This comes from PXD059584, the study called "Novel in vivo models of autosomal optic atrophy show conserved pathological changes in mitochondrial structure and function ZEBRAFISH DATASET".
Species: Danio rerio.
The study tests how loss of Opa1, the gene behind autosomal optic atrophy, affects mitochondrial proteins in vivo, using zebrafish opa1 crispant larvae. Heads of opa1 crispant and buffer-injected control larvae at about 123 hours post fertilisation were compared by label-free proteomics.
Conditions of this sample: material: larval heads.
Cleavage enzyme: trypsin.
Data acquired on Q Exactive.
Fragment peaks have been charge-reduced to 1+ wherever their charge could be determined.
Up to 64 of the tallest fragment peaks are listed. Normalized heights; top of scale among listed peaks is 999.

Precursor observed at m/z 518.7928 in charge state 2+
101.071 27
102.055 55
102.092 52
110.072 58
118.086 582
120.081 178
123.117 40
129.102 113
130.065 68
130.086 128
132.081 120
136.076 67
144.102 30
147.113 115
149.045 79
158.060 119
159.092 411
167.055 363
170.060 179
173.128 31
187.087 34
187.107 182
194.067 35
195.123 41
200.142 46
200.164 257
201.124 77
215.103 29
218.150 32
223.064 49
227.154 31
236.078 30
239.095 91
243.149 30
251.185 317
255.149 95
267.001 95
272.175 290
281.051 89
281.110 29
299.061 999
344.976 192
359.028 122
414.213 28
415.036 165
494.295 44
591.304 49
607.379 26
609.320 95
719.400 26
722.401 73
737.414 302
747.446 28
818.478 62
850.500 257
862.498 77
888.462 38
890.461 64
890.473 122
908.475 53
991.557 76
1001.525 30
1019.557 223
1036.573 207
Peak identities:
* 147.113 = y1+
* 737.414 = y6+
* 850.500 = y7+
* 414.213 = b3+
* 890.473 = b7+
* 129.102 = y1-H2O+
* 130.086 = y1-NH3+
* 719.400 = y6-H2O+
* 272.175 = a2+
* 1036.573 = precursor+
* 159.092 = imm W
Rank 1: WINLIIDK plus a sodium ion in place of a proton (+21.982 Da), site not determined (0.90)
Protein's organism: Danio rerio | Neutral mass: 1035.571 Da